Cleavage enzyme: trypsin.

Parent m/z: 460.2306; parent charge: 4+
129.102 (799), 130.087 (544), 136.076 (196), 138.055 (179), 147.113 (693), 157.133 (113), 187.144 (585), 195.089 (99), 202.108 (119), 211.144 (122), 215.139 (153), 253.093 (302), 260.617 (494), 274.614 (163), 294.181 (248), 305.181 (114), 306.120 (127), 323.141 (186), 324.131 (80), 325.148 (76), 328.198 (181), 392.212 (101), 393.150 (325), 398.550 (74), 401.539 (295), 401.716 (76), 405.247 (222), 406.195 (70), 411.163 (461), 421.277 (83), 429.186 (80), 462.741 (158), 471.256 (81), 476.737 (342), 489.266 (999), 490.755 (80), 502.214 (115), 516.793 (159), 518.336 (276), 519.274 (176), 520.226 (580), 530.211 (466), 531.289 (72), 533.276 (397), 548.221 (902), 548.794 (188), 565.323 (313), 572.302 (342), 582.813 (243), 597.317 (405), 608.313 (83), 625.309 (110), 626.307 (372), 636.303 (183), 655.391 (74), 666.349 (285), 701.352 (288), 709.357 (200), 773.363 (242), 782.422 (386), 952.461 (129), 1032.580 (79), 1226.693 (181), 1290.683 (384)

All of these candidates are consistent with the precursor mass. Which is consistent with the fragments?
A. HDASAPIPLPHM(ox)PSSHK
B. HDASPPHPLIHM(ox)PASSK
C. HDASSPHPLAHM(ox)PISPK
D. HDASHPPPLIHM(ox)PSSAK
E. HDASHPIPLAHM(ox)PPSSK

Option: D; peptide: HDASHPPPLIHM(ox)PSSAK. Count of matched b and y ions: 4 for A, 13 for B, 4 for C, 20 for D and 10 for E.

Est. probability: 99%
Peak annotations: y5 489.266, b5 548.221, y1-18 129.102, y1 147.113, a5 520.226, y1-17 130.087, b5-18 530.211, b4 411.163, y11^2 597.317, b10^2 533.276, y12 1290.683, b9^2 476.737, y6-64 572.302, b4-18 393.150, y11-64^2 565.323, b2 253.093, b11^3 401.539, int PPPLI 518.336, y7 773.363, int PPPL 405.247, y7-64 709.357, y10^2 548.794, b6^2 323.141, y6 636.303, y12-64 1226.693, b5^2 274.614, y10-64^2 516.793, b9 952.461, b3-18 306.120, int PL 211.144, y3 305.181, y4 392.212, int PPLI 421.277, y5-18 471.256, b3 324.131, y10-64 1032.580, int PPPLIH 655.391, y11^3 398.550